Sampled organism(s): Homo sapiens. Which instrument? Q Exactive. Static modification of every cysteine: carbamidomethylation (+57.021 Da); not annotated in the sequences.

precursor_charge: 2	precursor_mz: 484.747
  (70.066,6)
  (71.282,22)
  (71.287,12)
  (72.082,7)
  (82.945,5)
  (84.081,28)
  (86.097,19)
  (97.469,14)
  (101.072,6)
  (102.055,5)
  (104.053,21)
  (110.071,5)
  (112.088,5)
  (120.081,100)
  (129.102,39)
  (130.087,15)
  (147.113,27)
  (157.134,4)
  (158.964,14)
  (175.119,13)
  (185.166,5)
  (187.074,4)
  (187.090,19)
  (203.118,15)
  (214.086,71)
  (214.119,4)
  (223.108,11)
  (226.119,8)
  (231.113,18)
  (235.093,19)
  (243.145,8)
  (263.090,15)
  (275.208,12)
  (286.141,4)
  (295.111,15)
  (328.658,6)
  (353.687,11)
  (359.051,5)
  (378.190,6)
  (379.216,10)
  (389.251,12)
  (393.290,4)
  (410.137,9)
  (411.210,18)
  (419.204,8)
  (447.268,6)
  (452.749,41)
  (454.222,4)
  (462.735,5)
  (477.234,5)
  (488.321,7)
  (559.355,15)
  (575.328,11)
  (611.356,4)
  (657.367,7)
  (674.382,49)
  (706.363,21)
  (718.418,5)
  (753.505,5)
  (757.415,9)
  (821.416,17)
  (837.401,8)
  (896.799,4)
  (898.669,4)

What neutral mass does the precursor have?
The expression (m/z − 1.00728) × 2 evaluates to 967.479 Da.

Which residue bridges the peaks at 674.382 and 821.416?
Gap of 147.034 observed, consistent with residue mass 147.035 for methionine (M) with oxidation.

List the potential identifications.
FM[Oxidation]DAVNKK
Confidence in the match: confident, 99%

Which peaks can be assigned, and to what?
147.113,y1
275.208,y2
389.251,y3
488.321,y4
559.355,y5
674.382,y6
821.416,y7
411.210,y7++
295.111,b2
410.137,b3
129.102,y1-H2O
130.087,y1-NH3
757.415,y7-CH4SO
379.216,y7-CH4SO++
231.113,b2-CH4SO
452.749,p-CH4SO++
286.141,internal DAV
72.082,immonium V
84.081,immonium K-NH3
104.053,immonium M
120.081,immonium F

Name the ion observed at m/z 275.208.
At m/z 275.208: y2, corresponding to the last 2 residues (KK), charge 1+.